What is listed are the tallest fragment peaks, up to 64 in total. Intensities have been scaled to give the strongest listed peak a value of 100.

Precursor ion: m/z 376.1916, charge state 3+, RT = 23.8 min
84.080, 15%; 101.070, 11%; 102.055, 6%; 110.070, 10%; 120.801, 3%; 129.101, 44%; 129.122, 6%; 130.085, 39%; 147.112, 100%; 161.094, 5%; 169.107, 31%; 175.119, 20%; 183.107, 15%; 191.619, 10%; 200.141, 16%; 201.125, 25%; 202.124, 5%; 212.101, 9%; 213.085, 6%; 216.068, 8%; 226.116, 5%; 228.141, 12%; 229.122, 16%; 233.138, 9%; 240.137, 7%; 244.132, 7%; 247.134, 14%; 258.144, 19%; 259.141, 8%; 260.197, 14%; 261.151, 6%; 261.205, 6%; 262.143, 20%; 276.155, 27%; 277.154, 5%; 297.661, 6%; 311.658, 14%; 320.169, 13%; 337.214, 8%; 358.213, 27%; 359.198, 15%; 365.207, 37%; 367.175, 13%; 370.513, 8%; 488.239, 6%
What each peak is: 147.112 [y1], 276.155 [y2], 228.141 [b2], 365.207 [b3], 183.107 [b3^2+], 247.134 [b4^2+], 311.658 [b5^2+], 129.101 [y1-H2O], 130.085 [y1-NH3], 258.144 [y2-H2O], 359.198 [y3-H2O], 488.239 [y4-NH3], 244.132 [y4-H2O^2+], 367.175 [b6-NH3^2+], 337.214 [a3], 370.513 [precursor-NH3^3+], 84.080 [K-NH3 immonium], 101.070 [Q immonium], 102.055 [E immonium], 110.070 [H immonium]
Peptide matches: {"RAHQEQTEK": "almost certain"}
Mods: none
Elemental formula: C45H75N17O17
Monoisotopic mass: 1125.5527 Da
Matched intensity: 59%
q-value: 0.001

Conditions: Experimental condition: organism: Saccharomyces cerevisiae. Proteolysis: trypsin. The fragmentation method was HCD.